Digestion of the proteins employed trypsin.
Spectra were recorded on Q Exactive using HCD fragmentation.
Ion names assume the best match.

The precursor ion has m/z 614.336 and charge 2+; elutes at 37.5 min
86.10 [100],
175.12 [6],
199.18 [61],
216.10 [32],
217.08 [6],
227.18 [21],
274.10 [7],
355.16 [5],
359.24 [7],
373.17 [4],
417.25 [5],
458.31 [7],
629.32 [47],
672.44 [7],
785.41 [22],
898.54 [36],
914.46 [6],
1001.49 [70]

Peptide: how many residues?
Residues: 11.

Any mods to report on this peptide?
None.

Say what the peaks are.
86.10 -> imm(L/I), 175.12 -> y1, 199.18 -> a2, 217.08 -> internal SE, 227.18 -> b2, 274.10 -> internal SEG, 373.17 -> internal SEGV, 417.25 -> y3, 629.32 -> y5, 785.41 -> y7, 914.46 -> y8, 1001.49 -> y9

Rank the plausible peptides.
IISEGVPDELR, probability 90%

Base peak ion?
What appears at m/z 86.10 is imm(L/I), namely the immonium ion of leucine or isoleucine.

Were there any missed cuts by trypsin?
There are none.